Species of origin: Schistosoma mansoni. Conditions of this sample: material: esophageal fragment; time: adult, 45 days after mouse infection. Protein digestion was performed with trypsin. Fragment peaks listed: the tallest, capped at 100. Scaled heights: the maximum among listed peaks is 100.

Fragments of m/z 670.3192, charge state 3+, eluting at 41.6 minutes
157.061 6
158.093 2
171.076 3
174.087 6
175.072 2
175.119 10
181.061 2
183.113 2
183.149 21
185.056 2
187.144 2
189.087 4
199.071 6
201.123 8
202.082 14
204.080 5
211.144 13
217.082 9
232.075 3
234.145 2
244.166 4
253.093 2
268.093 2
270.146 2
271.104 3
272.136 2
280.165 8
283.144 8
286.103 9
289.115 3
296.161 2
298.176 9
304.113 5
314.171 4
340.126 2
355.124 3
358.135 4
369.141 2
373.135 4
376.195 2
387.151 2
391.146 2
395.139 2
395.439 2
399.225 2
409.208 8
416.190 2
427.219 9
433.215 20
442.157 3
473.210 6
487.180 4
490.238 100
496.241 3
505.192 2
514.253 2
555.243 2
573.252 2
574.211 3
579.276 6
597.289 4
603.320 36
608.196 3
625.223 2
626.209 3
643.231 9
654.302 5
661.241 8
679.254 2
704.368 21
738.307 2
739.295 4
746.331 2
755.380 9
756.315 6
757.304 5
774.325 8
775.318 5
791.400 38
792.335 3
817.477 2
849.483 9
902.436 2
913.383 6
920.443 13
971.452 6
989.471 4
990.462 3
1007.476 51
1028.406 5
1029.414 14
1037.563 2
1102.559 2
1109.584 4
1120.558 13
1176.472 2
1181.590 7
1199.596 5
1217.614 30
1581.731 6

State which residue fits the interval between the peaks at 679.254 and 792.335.
With a residue mass of 113.084, leucine or isoleucine (L/I) matches the gap of 113.081.

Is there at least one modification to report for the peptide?
No, nothing to report.

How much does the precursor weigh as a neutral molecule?
The value is 2007.936 Da, the product of (m/z − 1.00728) and 3.

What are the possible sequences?
NSSSESSIPLSESTIGGSNR [high]

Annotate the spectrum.
- 175.12: y1 +R
- 376.20: y3 +SN
- 433.22: y4 +G
- 490.24: y5 +G
- 603.32: y6 +I
- 704.37: y7 +T
- 791.40: y8 +S
- 920.44: y9 +E
- 1007.48: y10 +S
- 1120.56: y11 +L
- 1217.61: y12 +P
- 202.08: b2 +NS
- 289.12: b3 +S
- 505.19: b5 +SE
- 679.25: b7 +SS
- 792.34: b8 +I
- 158.09: y1-NH3
- 272.14: y2-NH3
- 416.19: y4-NH3
- 473.21: y5-NH3
- 902.44: y9-H2O
- 989.47: y10-H2O
- 1199.60: y12-H2O
- 185.06: b2-NH3
- 271.10: b3-H2O
- 358.14: b4-H2O
- 487.18: b5-H2O
- 574.21: b6-H2O
- 661.24: b7-H2O
- 774.33: b8-H2O
- 174.09: a2
- 157.06: int. SS-H2O
- 171.08: int. ST-H2O
- 175.07: int. SS
- 183.11: int. SI-H2O
- 183.15: int. IP-CO
- 189.09: int. ST
- 199.07: int. SE-H2O
- 201.12: int. SI
- 211.14: int. IP
- 217.08: int. SE
- 280.17: int. SIP-H2O
- 286.10: int. SSE-H2O
- 298.18: int. SIP
- 304.11: int. SSE
- 391.15: int. SSSE
- 427.22: int. PLSE
- 514.25: int. PLSES

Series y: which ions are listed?
y1, y3, y4, y5, y6, y7, y8, y9, y10, y11 and y12.

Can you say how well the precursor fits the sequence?
The calculated m/z is 670.3188, so the error is +0.6 ppm.